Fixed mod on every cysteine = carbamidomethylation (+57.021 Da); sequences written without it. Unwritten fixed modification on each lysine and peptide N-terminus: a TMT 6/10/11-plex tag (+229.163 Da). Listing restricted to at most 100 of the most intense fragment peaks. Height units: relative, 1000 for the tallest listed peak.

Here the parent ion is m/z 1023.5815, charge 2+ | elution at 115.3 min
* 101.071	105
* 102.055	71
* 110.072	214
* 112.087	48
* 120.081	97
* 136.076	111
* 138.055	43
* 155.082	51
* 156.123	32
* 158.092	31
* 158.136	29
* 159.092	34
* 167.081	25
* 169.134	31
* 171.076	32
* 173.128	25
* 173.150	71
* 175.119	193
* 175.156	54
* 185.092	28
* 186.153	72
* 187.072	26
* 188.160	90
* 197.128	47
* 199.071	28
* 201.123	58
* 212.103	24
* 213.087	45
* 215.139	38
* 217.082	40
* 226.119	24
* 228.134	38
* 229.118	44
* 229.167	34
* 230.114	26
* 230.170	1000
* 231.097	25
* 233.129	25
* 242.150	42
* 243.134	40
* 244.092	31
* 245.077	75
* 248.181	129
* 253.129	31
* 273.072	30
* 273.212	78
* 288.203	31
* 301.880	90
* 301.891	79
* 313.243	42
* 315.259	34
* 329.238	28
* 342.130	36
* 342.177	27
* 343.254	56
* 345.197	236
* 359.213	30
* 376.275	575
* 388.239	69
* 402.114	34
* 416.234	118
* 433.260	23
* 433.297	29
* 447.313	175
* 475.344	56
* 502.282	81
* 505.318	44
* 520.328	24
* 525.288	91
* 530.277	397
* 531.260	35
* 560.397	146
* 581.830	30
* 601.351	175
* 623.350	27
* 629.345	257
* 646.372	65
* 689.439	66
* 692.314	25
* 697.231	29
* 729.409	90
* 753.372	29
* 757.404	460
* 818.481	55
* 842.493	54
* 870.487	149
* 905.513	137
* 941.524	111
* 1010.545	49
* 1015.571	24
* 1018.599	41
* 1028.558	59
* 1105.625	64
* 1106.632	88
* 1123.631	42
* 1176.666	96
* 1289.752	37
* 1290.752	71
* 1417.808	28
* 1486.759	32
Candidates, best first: {"DANVQIASISEELAK": "confident, 99%"}
PTMs: only the fixed ones | Molecular formula: C83[13C]8H154N20[15N]2O30 | Calculated monoisotopic mass: 2045.1410 Da | Mass error: +3.6 ppm | Matched intensity: 64% | Bond coverage: 14 of 14 | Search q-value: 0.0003
Ions assigned: [(230.17, "tag ion"), (376.28, "y1"), (757.40, "b5"), (530.28, "b3"), (629.35, "b4"), (345.20, "b1"), (447.31, "y2"), (601.35, "a4"), (870.49, "b6"), (560.40, "y3"), (905.51, "y6"), (416.23, "b2"), (941.52, "b7"), (101.07, "immonium Q"), (1176.67, "y9"), (729.41, "a5"), (1106.63, "y8 iso1"), (502.28, "a3"), (102.06, "immonium E"), (388.24, "a2"), (689.44, "y4"), (1105.63, "y8"), (1028.56, "b8"), (201.12, "internal SI"), (818.48, "y5"), (842.49, "a6"), (1010.55, "b8-H2O"), (1123.63, "b9-H2O"), (242.15, "internal QI"), (1018.60, "y7"), (217.08, "internal SE"), (243.13, "internal EL"), (215.14, "internal EL-CO"), (228.13, "internal VQ"), (1289.75, "y10"), (1486.76, "b12"), (1417.81, "y11"), (199.07, "internal SE-H2O"), (342.18, "internal NVQ"), (173.13, "internal SI-CO")]

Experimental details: Species of origin: Mus musculus. Recorded for this sample: material: heart; mixed conditions: sexes and strains or genotypes in one TMT set; fraction: 3. Proteolytic enzyme: trypsin. The measurements used Q Exactive HF as the mass spectrometer and HCD for fragmentation.